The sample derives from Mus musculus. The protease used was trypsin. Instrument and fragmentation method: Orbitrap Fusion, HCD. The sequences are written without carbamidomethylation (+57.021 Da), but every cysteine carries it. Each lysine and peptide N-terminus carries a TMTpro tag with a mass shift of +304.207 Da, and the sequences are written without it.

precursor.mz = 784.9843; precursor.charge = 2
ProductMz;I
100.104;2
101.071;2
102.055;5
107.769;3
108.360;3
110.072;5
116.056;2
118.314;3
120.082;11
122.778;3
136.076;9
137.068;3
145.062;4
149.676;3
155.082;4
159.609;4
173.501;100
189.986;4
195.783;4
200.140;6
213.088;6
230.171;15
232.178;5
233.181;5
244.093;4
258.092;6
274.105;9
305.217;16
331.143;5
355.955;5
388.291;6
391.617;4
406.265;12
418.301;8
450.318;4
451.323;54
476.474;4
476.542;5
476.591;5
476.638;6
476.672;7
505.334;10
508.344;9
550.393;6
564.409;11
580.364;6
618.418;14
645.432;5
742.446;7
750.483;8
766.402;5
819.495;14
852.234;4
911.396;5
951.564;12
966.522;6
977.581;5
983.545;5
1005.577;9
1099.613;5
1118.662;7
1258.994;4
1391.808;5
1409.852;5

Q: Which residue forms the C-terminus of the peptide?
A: The residue is lysine (K).

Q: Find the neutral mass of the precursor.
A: 1567.954 Da = 2 × (m/z − 1.00728).

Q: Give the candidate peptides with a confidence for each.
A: TVISNWIK (0.99)

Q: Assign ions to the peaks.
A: y1 (451.32), y2 (564.41), y3 (750.48), y5 (951.56), b1 (406.27), b2 (505.33), b3 (618.42), b5 (819.50), b6 (1005.58), b7 (1118.66), a6 (977.58), whole tag (305.22)